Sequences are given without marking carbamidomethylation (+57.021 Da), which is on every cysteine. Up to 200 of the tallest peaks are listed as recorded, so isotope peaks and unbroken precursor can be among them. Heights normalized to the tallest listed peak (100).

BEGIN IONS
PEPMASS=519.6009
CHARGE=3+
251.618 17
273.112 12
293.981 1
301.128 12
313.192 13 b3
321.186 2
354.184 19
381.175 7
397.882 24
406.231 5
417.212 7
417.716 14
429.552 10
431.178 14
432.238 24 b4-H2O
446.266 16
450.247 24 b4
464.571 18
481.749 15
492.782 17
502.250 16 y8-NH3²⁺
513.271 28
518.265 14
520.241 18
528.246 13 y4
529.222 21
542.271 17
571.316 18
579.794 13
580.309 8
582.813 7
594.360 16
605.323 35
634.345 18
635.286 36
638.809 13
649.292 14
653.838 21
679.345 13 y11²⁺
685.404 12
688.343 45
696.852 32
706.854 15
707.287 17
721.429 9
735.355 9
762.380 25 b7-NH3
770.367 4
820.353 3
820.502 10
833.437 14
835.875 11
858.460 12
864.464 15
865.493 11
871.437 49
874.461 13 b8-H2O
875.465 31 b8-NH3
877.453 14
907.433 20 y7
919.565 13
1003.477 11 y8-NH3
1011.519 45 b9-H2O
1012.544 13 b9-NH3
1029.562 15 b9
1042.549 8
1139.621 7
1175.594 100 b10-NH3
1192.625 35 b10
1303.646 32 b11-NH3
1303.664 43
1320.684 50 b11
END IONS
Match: QALHSLELHYQAF
Conf.: very likely
Mods: none | Elemental formula: C72H105N19O20 | Calculated monoisotopic mass: 1555.7783 Da | Precursor error: +1.6 ppm | Explained intensity: 36% | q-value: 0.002 | From protein: Plectin (PLEC, Q15149) | Location: 1061-1073 | Measured neutral mass: 1555.781 Da | Order not shown by the fragments: Q1-A2, S5-L6, E7-H9, A12-F13

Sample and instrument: Sample organism: Homo sapiens. Enzymatic digestion was performed using trypsin. The measurements were made on timsTOF Pro. Note that fragments of known charge are reported as if singly charged.